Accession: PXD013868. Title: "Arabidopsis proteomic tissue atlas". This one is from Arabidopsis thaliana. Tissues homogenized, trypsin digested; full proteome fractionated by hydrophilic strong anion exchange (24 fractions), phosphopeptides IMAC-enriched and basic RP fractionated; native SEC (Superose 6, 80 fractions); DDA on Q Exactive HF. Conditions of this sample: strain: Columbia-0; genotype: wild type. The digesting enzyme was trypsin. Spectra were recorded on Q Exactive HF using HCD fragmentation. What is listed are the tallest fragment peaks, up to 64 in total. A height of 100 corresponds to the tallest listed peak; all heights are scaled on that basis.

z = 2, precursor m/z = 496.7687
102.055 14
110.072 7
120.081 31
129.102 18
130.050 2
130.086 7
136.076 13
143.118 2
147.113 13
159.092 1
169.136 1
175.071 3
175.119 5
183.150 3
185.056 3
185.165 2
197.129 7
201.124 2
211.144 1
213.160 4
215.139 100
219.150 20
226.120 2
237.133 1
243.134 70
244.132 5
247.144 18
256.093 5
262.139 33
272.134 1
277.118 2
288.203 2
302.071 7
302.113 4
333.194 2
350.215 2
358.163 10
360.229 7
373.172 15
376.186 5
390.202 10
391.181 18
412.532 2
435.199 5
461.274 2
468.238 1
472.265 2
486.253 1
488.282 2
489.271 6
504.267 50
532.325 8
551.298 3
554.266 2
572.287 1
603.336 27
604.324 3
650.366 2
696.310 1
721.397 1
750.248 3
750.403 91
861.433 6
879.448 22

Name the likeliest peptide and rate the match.
LEFVLEDK - confident

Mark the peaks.
147.113 is y1+; 262.139 is y2+; 391.181 is y3+; 504.267 is y4+; 603.336 is y5+; 750.403 is y6+; 879.448 is y7+; 243.134 is b2+; 390.202 is b3+; 489.271 is b4+; 129.102 is y1-H2O+; 130.086 is y1-NH3+; 244.132 is y2-H2O+; 373.172 is y3-H2O+; 486.253 is y4-H2O+; 861.433 is y7-H2O+; 215.139 is a2+; 461.274 is a4+; 185.165 is int VL-CO; 213.160 is int VL; 219.150 is int FV-CO; 247.144 is int FV; 277.118 is int EF; 358.163 is int LED; 360.229 is int FVL; 376.186 is int EFV; 102.055 is imm E; 120.081 is imm F

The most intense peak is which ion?
At m/z 215.139 the ion is a2+, which denotes the first 2 residues (LE), charge 1+, minus CO.

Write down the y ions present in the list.
y1, y2, y3, y4, y5, y6 and y7.

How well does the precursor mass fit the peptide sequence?
Theoretical m/z = 496.7686, thus error = +0.2 ppm.

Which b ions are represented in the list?
b2, b3 and b4.